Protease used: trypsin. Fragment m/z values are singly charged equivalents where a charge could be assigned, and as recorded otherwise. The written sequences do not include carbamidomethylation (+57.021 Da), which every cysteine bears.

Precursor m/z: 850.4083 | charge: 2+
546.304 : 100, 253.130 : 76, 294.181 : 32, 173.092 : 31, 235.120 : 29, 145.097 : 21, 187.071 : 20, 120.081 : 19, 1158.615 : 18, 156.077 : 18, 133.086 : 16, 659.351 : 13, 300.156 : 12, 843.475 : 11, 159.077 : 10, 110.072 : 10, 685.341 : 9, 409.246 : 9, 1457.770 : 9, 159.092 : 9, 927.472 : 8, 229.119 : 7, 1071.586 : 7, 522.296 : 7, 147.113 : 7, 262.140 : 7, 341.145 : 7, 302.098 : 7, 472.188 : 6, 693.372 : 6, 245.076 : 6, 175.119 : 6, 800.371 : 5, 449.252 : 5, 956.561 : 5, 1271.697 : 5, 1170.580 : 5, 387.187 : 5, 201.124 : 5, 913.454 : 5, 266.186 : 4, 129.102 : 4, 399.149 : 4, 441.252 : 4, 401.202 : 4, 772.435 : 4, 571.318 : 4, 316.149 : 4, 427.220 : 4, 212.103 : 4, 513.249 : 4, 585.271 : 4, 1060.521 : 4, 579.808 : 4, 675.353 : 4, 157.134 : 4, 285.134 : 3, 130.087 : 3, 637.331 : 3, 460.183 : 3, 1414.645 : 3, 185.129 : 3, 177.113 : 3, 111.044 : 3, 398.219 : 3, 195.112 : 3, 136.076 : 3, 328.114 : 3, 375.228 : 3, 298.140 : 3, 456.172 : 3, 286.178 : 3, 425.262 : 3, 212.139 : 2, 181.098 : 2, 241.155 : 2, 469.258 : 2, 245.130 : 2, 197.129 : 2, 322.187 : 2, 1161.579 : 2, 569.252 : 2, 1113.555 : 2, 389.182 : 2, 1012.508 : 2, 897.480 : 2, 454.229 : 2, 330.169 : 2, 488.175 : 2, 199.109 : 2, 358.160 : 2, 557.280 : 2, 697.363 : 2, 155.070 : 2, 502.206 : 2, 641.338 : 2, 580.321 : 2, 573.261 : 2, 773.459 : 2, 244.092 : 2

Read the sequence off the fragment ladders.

At charge 2+, a precursor m/z of 850.4083 gives a neutral mass of 1698.802 Da.

Series: y; read from: C-terminus; start: water plus a proton (19.018):
y1 156.077: +137.059 = H
y2 253.130: +97.053 = P
y4 449.252: +196.122 = a mass that would fit P + V
y5 546.304: +97.052 = P
y6 693.372: +147.068 = F
y8 927.472: +234.100 = a mass that would fit A + Y, or F + S, or H + P
y9 1113.555: +186.083 = W
y10 1170.580: +57.025 = G
y12 1414.645: +244.065 = a mass that would fit D + E
Step from the final y ion to the whole peptide (MH+): 285.16 = a mass that would fit V + W

Start at 1.007 (a proton) and follow the b series from the N-terminus:
b2 173.092: +172.085 = a mass that would fit A + T
b3 286.178: +113.086 = L/I
b4 401.202: +115.024 = D

From b 401.202, y 1170.580 and the neutral mass: 129.03 = E

What the steps support is (172.085 Da)LDEGW(234.100 Da)FP(196.122 Da)PH; they leave the rest open. Each L may be isoleucine.

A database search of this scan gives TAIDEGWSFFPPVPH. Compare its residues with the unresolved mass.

172.085: TA, 172.085 by calculation
234.100: SF, 234.100 by calculation
196.122: PV, 196.121 by calculation
Total: 1698.804 Da calculated, 1698.802 Da from the precursor.

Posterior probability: 99%
Annotated peaks:
H immonium	110.072
F immonium	120.081
a2+	145.097
y1+	156.077
AI-CO internal	157.134
EG-CO internal	159.077
W immonium	159.092
b2+	173.092
AI internal	185.129
EG internal	187.071
PP internal	195.112
PV internal	197.129
ID-CO internal	201.124
ID internal	229.119
y2-H2O+	235.120
DE internal	245.076
FP internal	245.130
y2+	253.130
b3+	286.178
PPV internal	294.181
AID internal	300.156
DEG internal	302.098
IDE internal	358.160
b4+	401.202
FPPV internal	441.252
y4+	449.252
EGWS internal	460.183
DEGW internal	488.175
y5+	546.304
y9++	557.280
b6-H2O+	569.252
y6+	693.372
y8+	927.472
y9+	1113.555
y10+	1170.580
y12+	1414.645